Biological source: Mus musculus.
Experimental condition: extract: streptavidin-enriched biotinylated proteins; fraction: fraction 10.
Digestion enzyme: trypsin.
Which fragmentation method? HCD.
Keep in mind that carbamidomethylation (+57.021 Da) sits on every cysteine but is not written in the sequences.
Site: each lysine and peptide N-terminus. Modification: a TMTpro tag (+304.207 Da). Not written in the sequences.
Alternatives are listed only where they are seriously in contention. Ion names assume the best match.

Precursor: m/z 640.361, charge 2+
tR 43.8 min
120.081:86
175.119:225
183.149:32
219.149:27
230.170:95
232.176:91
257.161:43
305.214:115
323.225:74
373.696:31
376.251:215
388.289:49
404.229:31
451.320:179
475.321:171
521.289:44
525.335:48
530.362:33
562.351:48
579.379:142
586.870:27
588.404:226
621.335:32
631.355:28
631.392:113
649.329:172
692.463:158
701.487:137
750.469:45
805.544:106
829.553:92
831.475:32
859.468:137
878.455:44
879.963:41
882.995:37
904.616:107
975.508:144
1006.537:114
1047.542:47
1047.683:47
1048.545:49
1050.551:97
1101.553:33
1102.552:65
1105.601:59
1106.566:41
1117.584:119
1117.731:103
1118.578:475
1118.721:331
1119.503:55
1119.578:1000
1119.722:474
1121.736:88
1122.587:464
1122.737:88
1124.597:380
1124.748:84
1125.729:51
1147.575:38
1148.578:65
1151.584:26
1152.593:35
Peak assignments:
ion	m/z
y1	175.119
y5	631.392
y7	878.455
b3	649.329
b5	859.468
b6	1006.537
b7	1105.601
y2-NH3	257.161
y3-NH3	404.229
a3	621.335
a5	831.475
prec-H2O²⁺	631.355
Imm-F	120.081
intact tag	305.214
Top hit: PSCPLFVR (0.65)
Neutral mass: 1278.707 Da